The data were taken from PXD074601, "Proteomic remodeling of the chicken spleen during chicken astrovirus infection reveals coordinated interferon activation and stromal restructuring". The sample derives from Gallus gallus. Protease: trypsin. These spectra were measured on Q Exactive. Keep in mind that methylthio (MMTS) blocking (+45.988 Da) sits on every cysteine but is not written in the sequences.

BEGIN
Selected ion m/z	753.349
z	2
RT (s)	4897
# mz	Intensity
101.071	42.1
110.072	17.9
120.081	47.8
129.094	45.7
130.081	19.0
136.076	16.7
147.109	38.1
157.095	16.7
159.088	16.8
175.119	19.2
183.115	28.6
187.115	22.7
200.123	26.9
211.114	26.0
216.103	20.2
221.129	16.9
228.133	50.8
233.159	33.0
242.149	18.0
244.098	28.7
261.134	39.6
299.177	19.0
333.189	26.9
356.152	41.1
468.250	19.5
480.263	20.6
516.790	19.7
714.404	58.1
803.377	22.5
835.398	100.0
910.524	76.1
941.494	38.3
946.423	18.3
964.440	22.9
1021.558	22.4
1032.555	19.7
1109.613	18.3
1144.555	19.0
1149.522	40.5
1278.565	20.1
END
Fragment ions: y2 (333.19), y3 (480.26), y6 (835.40), y7 (964.44), y9 (1149.52), y10 (1278.57), b2 (228.13), y7-H2O (946.42), imm Q (101.07), imm F (120.08)
Interpretation: INEGQEPEEFWK
Estimated confidence: very high
Not ruled out: none
Modifications: none
Molecular formula: C68H96N16O23
Matched intensity: 32%
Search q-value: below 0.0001
Species: Gallus gallus
Measured neutral mass: 1504.683 Da
Order not shown by the fragments: I1-N2, G4-Q5, P7-E9, W11-K12